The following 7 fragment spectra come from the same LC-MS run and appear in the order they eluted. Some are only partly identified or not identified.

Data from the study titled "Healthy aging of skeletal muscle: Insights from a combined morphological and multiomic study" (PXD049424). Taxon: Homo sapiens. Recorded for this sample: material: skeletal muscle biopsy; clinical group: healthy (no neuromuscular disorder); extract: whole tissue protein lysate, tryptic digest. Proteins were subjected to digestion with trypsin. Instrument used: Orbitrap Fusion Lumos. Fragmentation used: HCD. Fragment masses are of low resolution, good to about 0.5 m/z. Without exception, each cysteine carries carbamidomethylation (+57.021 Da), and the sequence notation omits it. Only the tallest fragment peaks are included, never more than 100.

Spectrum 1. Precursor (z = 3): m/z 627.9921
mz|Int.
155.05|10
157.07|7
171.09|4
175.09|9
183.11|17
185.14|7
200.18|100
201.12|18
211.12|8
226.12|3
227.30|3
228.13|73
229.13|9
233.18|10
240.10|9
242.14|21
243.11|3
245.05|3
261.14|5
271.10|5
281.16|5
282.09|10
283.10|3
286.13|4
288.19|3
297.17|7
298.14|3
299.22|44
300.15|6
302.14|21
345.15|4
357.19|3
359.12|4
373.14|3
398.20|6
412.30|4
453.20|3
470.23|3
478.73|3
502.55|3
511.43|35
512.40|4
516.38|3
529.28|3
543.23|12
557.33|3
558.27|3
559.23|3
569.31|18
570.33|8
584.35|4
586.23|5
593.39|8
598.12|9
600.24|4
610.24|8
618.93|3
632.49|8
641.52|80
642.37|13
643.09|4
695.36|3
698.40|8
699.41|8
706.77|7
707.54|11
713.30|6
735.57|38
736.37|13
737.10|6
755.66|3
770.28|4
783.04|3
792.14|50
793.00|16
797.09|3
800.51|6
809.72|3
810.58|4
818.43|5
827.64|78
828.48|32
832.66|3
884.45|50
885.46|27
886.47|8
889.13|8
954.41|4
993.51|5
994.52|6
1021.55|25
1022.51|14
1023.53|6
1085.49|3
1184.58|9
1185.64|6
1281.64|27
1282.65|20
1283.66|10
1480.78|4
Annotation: no assignments
Sequence: no reliable match

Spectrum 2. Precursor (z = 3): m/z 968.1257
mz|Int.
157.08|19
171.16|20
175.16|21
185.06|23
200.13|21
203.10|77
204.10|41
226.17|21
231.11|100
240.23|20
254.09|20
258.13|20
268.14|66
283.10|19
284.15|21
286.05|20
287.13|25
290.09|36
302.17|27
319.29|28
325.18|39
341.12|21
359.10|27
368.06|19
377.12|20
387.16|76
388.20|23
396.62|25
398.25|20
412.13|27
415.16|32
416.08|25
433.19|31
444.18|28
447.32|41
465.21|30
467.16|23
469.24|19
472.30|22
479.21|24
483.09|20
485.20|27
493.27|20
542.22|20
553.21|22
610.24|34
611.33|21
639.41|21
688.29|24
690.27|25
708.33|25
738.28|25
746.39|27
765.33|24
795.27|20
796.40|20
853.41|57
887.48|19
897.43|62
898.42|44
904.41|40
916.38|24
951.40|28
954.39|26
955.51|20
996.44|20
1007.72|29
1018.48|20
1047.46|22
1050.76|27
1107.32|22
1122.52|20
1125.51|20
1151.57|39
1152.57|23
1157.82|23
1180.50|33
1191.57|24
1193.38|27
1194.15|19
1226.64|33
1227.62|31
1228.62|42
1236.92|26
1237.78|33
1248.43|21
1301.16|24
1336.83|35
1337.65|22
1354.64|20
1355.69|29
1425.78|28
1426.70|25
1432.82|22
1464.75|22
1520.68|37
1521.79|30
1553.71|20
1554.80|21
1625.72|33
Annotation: y2 (204.10), y3 (319.29), y4 (447.32), y5 (610.24), y6 (796.40), y7 (897.43), y8 (996.44), y9 (1125.51), y10 (1226.64), y11 (1354.64), y12 (1425.78), y13 (1553.71), y18++ (1050.76), y19++ (1107.32), y20++ (1157.82), y21++ (1193.38), y22++ (1236.92), b2 (231.11), b3 (302.17), b4 (359.10), b13++ (639.41), b3-H2O (284.15), b4-H2O (341.12), b16-H2O++ (765.33), a2 (203.10), y7 isotope (898.42), y10 isotope (1227.62), y12 isotope (1426.70), y13 isotope (1554.80)
Sequence: TEAGASATLSCEVAQAQTEVTWYKDGK isolated at M+1
Assignment confidence: 70%
Alternatives: TEAGASATLSCEVAQ[Deamidated]AQTEVTWYKDGK (confidence 10%); TEAGASATLSCEVAQAQ[Deamidated]TEVTWYKDGK (confidence 10%)

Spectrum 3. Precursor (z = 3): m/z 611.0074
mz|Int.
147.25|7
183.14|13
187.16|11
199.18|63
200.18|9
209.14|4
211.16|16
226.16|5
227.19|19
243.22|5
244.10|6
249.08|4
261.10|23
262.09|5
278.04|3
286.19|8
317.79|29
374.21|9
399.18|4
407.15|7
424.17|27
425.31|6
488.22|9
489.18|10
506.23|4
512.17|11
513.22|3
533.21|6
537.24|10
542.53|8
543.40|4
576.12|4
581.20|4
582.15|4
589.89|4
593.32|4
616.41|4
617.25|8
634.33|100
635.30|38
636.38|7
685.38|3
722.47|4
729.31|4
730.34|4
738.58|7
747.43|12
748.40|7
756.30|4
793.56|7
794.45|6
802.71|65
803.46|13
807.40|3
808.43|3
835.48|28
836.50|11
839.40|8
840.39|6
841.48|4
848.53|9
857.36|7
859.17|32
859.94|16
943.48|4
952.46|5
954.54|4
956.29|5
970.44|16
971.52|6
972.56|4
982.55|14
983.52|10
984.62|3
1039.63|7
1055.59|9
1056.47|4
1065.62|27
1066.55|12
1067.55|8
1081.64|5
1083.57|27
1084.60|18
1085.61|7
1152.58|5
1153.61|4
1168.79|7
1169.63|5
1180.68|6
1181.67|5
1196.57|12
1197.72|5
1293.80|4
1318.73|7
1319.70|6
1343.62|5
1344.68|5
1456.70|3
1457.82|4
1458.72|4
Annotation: y2 (261.10), y3 (424.17), y4 (537.24), y5 (634.33), y5++ (317.79), y6 (747.43), y6++ (374.21), y7 (848.53), y11 (1318.73), y13++ (802.71), y14++ (859.17), b2 (227.19), b4 (512.17), b7 (835.48), b8 (982.55), b9 (1083.57), b9++ (542.53), b10 (1196.57), b11 (1293.80), y2-NH3 (244.10), y3-NH3 (407.15), b2-H2O (209.14), b9-H2O (1065.62), a2 (199.18), y3 isotope (425.31), b4 isotope (513.22), y5 isotope (635.30), y6 isotope (748.40), b7 isotope (836.50), b8 isotope (983.52), b9-H2O isotope (1066.55), b9 isotope (1084.60), b10 isotope (1197.72), y11 isotope (1319.70)
Sequence: LLERPPEFTLPLYNK isolated at M+1
Assignment confidence: 85%
Alternatives: -

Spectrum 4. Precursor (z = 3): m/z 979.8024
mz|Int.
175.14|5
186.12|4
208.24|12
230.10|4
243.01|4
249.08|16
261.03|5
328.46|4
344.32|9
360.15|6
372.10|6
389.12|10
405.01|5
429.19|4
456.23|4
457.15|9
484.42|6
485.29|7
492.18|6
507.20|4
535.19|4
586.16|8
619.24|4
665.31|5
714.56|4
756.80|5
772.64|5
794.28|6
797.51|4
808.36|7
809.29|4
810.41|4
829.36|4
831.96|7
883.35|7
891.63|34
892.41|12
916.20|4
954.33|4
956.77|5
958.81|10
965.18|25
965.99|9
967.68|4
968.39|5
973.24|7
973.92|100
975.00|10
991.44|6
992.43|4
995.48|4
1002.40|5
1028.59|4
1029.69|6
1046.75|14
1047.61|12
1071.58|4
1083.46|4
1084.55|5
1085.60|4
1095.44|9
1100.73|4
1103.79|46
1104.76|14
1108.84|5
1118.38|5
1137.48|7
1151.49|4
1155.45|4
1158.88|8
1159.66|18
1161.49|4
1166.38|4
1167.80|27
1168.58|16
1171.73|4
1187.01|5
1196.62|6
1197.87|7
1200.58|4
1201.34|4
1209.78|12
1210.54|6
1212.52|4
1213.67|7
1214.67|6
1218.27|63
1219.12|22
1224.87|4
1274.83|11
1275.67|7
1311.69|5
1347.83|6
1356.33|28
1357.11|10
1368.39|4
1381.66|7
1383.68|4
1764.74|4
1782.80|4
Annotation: y1 (175.14), y4 (492.18), y6 (808.36), y15++ (891.63), y16++ (965.18), y17++ (1046.75), y18++ (1103.79), y19++ (1167.80), y20++ (1218.27), y21++ (1274.83), b3 (389.12), y8-NH3 (1083.46), y9-NH3 (1212.52), y20-H2O++ (1209.78), b2-H2O (208.24), b4-NH3 (485.29), b7-NH3 (829.36), b8-H2O (991.44), y18-H2O++ or y18-NH3++ (1095.44), prec-H2O+++ (973.92), y6 isotope (809.29)
Sequence: QPYITQN[Deamidated]YFPVGTVVEYECRPGYR
Assignment confidence: 40%
Alternatives: QPYITQ[Deamidated]NYFPVGTVVEYECRPGYR (confidence 25%); QPYITQNYFPVGTVVEYECRPGYR isolated at M+1 (confidence 10%)

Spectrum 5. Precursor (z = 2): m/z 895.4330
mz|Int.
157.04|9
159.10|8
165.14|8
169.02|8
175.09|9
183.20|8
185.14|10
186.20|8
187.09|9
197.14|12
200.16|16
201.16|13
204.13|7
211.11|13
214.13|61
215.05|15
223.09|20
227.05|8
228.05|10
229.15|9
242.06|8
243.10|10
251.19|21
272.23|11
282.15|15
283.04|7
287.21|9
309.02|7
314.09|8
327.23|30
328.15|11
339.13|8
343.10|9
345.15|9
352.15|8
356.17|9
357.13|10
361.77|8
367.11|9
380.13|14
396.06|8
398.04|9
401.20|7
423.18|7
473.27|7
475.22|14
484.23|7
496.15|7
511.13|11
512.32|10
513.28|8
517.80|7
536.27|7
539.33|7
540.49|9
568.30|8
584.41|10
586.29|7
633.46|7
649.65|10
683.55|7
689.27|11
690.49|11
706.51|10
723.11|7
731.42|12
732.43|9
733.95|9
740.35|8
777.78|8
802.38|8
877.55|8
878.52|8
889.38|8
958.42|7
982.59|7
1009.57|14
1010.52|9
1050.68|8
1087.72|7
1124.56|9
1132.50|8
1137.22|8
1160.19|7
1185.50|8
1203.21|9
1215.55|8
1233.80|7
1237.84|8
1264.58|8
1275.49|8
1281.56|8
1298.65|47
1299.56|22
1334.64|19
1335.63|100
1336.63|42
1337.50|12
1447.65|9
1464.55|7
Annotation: y1 (175.09), y4 (584.41), y5 (731.42), y7 (1009.57), y8 (1124.56), y10 (1335.63), b2 (214.13), b3 (327.23), y1-H2O (157.04), b2-NH3 (197.14), b8-H2O (878.52), y7 isotope (1010.52), y10 isotope (1336.63)
Sequence: VNLQPNDN[Deamidated]YFFYVR
Assignment confidence: 95%
Alternatives: -

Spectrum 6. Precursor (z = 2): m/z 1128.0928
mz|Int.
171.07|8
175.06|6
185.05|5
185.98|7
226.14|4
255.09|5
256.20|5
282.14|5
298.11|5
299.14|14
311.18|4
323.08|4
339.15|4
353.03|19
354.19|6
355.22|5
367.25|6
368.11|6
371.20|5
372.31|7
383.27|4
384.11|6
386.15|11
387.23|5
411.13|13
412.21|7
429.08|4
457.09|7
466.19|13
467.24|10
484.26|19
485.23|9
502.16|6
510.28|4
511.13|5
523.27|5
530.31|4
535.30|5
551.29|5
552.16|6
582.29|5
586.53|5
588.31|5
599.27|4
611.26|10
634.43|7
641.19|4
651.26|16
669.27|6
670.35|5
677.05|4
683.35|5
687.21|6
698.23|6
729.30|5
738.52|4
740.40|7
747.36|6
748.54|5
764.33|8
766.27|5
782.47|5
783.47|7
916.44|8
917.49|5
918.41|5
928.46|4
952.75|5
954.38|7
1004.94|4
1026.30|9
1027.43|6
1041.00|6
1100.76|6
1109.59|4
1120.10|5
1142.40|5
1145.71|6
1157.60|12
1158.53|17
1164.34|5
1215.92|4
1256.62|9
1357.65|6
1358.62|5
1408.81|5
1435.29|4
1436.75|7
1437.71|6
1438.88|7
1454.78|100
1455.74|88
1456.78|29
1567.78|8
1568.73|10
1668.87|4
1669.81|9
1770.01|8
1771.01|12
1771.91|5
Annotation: y3 (411.13), y4 (510.28), y5 (611.26), y6 (740.40), y8 (954.38), y10 (1158.53), y13 (1455.74), y14 (1568.73), y15 (1669.81), y16 (1771.01), b2 (171.07), b3 (299.14), b4 (386.15), b5 (485.23), b7 (687.21), b3-NH3 (282.14), b7-H2O (669.27), b8-H2O (782.47), b8-NH3 (783.47), y13 isotope (1456.78), y16 isotope (1771.91)
Sequence: LGQSVTTIPTVGFN[Deamidated]VETVTYK
Assignment confidence: 80%
Alternatives: LGQSVTTIPTVGFNVETVTYK isolated at M+1 (confidence 5%)

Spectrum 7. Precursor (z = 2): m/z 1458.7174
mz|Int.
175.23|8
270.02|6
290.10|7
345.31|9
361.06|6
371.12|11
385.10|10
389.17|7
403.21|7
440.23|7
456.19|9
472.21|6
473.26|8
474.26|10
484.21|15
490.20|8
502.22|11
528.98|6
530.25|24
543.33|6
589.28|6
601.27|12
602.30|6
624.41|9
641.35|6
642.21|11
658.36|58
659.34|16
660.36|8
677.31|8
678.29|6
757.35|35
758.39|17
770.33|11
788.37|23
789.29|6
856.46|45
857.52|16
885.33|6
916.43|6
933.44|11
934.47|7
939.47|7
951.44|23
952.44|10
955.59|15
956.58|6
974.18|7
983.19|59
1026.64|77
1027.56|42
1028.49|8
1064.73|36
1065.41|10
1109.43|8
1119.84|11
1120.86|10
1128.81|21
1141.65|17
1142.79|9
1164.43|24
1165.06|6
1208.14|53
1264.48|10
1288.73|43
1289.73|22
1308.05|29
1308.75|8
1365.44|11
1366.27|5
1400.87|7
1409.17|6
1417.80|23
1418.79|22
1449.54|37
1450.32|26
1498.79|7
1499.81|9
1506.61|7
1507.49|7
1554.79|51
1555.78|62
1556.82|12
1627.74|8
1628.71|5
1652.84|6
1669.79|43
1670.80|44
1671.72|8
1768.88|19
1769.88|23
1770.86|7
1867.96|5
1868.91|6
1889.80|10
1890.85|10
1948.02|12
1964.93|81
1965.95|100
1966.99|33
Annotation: no assignments
Sequence: no peptide assigned